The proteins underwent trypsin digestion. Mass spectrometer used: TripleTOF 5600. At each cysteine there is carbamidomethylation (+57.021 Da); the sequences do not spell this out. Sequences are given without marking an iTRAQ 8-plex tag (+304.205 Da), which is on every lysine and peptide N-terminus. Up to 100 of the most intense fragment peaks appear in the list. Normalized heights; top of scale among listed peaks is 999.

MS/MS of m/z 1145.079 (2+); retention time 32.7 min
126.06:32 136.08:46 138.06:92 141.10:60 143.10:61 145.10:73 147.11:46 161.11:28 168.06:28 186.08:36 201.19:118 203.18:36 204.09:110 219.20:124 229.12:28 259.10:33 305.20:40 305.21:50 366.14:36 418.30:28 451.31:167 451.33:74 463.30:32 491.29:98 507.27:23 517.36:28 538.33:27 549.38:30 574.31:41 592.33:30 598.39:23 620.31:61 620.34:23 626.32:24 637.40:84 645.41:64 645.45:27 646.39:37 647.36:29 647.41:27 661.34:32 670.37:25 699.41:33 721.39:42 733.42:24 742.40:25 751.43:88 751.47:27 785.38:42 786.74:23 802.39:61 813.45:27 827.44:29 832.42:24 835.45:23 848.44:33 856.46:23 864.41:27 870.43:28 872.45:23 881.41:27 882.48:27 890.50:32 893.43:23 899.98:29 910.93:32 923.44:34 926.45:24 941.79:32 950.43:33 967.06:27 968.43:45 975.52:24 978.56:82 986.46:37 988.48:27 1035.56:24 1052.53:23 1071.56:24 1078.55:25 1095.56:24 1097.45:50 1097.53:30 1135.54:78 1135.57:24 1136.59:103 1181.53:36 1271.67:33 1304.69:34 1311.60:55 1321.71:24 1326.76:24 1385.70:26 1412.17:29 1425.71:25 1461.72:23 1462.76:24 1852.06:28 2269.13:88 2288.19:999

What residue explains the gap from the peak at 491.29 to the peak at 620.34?
For a gap of 129.05, the match is glutamate (E), with residue mass 129.04.

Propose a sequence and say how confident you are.
1. WETCSETININWK: confident

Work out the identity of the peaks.
451.31 y1; 463.30 a1; 491.29 b1; 592.33 a2; 620.34 b2; 637.40 y2; 721.39 b3; 751.43 y3; 881.41 b4; 950.43 b5-H2O; 968.43 b5; 978.56 y5; 1136.59 precursor-NH3(2+); 1304.69 y8-NH3; 1311.60 b8; 1321.71 y8

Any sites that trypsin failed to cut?
Missed cleavages: none.

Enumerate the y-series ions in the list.
y1, y2, y3, y5 and y8.